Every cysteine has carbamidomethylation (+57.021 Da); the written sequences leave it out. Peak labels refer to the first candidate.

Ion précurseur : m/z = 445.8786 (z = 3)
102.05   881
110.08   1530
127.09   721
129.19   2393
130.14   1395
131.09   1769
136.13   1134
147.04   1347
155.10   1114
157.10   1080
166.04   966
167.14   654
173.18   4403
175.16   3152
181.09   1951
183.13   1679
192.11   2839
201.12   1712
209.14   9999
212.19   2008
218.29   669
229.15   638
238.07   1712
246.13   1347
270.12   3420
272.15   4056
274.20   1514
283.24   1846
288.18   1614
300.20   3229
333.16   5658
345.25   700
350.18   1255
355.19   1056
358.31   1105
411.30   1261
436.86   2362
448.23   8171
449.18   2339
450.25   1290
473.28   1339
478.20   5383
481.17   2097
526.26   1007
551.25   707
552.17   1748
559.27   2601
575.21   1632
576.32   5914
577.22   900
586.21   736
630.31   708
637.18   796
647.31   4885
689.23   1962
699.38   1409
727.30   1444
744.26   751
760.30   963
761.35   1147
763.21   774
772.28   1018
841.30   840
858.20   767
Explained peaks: 110.08 = immonium H, 157.10 = y(1)-H2O, 175.16 = y(1), 181.09 = a(2), 209.14 = b(2), 270.12 = y(2)-H2O, 448.23 = y(3), 449.18 = y(3) M+1, 478.20 = b(5), 559.27 = y(4)-NH3, 575.21 = b(6), 576.32 = y(4), 577.22 = y(4) M+1, 630.31 = y(5)-NH3, 647.31 = y(5), 689.23 = b(7), 744.26 = y(6)-NH3, 760.30 = b(8), 761.35 = y(6)
Call: AHPGDPNAQCLR
Assignment confidence: secure
Mass error: -0.7 ppm

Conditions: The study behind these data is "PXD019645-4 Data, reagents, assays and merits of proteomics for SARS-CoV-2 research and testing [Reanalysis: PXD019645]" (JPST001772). The digesting enzyme was trypsin. Acquisition was done on Orbitrap Fusion Lumos. MS2 resolution: low (0.5 m/z tolerance).